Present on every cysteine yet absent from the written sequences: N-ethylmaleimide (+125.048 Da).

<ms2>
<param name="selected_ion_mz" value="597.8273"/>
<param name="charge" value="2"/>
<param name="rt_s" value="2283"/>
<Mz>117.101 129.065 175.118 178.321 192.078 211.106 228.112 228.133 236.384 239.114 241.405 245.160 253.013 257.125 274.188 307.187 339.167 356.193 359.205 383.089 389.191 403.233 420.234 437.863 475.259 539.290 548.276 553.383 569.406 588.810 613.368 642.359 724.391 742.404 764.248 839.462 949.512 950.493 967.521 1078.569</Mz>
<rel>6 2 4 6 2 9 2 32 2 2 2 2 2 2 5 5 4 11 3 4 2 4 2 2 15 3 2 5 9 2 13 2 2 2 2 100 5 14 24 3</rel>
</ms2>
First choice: VQQPEPIEVR, confident, 99%
Formula: C52H87N15O17; Calculated mass: 1193.6404 Da; Precursor mass error: -0.3 ppm; Backbone bonds with an ion: 7 of 9; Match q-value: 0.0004; Order taken from the database: V1-Q2, P6-I7
Annotated peaks: [(175.118, "y1"), (274.188, "y2"), (403.233, "y3"), (613.368, "y5"), (307.187, "y5^2"), (742.404, "y6"), (839.462, "y7"), (420.234, "y7^2"), (967.521, "y8"), (228.133, "b2"), (356.193, "b3"), (724.391, "y6-18"), (949.512, "y8-18"), (950.493, "y8-17"), (475.259, "y8-18^2"), (539.290, "y9-18^2"), (211.106, "b2-17"), (339.167, "b3-17"), (257.125, "int. QQ")]

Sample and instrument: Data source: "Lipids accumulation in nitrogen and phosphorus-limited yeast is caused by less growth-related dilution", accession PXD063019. Species listed for the study: Yarrowia lipolytica and Rhodotorula toruloides. The enzyme used for digestion was trypsin. The method of fragmentation was HCD.